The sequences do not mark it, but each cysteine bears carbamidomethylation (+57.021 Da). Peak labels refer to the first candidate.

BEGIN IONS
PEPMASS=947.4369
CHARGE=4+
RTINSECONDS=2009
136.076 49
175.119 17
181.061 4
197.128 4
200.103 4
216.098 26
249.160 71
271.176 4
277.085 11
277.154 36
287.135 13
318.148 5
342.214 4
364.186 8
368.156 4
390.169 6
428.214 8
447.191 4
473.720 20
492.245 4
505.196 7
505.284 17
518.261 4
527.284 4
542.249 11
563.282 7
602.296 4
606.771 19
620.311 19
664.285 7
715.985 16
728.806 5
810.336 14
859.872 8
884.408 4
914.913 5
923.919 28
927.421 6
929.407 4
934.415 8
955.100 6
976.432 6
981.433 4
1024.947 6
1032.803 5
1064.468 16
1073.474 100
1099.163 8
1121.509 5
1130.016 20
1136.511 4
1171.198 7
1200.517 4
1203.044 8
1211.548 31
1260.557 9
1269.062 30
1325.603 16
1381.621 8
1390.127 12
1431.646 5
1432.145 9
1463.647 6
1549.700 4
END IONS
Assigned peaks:
1073.474  y18^2
249.160  a2
136.076  Imm-Y
277.154  b2
1211.548  y20^2
1269.062  y21^2
923.919  y15^2
216.098  int. SQ
1130.016  y19^2
473.720  y8^2
606.771  y10^2
505.284  y4
175.119  y1
1064.468  y18-18^2
1325.603  y22^2
715.985  y18^3
810.336  y13^2
287.135  int. SQA
1390.127  y23^2
277.085  int. M[+15.9949]E
542.249  y9^2
1432.145  y24-64^2 isotope
1260.557  y21-17^2
364.186  b3
428.214  int. PSDK
1203.044  y20-17^2
1381.621  y23-17^2
1099.163  y29^3
859.872  y14^2
563.282  b5
664.285  y11^2
505.196  int. M[+15.9949]ELD
390.169  int. LM[+15.9949]E
1463.647  y24^2
1024.947  y17^2
1431.646  y24-64^2
1121.509  y19-17^2
728.806  y12^2
914.913  y15-18^2
318.148  int. GLM[+15.9949]
1032.803  y26^3
447.191  int. GLM[+15.9949]E
492.245  b4
200.103  int. QA
527.284  int. PSDKV
602.296  b6-18
981.433  y16^2
929.407  y8-17
Best candidate: YLSQAGAGLM[+15.9949]ELDYLPSDKVYEDEHPNDDSSRR (99%)
Modifications: oxidation on M10 | Calculated mass: 3785.7115 Da | Precursor error: +1.8 ppm | Share of listed intensity explained: 89% | Bond coverage: 24 of 32 | Protein match: LPS-assembly protein LptD (lptD, Q8XA13) | Position in protein: 278-310 | Organism: Escherichia coli

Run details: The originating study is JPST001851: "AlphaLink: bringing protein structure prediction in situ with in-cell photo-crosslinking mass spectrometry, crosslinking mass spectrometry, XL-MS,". Taxonomy: Escherichia coli. The sample: run type: fraction series; strain: K12; material: cells; treatment: photo-leucine labelling and in-cell UV crosslinking; dose: 0.75 mM photo-leucine; time: 22 h growth; medium: M9 minimal medium with 0.2% glucose; extract: membrane fraction, crosslinked peptides enriched by SCX and SEC; fraction: SCX20_SEC6. Proteins were subjected to digestion with trypsin. Source instrument: Orbitrap Fusion Lumos.